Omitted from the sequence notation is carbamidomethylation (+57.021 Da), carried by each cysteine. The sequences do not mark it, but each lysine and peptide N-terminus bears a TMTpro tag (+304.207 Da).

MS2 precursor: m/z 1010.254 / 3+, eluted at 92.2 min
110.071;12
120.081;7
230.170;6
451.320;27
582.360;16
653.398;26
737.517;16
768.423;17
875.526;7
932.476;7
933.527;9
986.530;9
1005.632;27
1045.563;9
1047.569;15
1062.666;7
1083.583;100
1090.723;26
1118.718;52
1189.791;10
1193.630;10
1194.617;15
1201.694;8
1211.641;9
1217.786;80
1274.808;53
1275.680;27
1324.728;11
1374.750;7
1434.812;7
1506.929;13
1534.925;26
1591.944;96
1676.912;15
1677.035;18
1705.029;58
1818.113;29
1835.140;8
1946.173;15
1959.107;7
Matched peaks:
451.320	y1
582.360	y2
653.398	y3
768.423	y4
986.530	y6
1083.583	y7
1211.641	y8
1324.728	y9
737.517	b1
1005.632	b4
1118.718	b5
1217.786	b6
1274.808	b7
1534.925	b9
1591.944	b10
1705.029	b11
1818.113	b12
1946.173	b13
1193.630	y8-H2O
1194.617	y8-NH3
1090.723	a5
1189.791	a6
1506.929	a9
1677.035	a11
120.081	imm(F)
Best match: KGPNIVGPYGILQPFADAMK (confidence 99%)
PTMs: only the fixed ones
Molecular formula: C122[13C]21H229N27[15N]6O35S
Calculated mass: 3027.7401 Da
Cleavages seen: 15 of 19
Precursor neutral mass: 3027.740 Da

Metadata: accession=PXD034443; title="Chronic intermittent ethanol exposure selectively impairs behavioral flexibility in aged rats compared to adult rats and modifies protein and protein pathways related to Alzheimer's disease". The sample derives from Rattus norvegicus. Digestion protease: trypsin. The spectra were recorded on Q Exactive HF.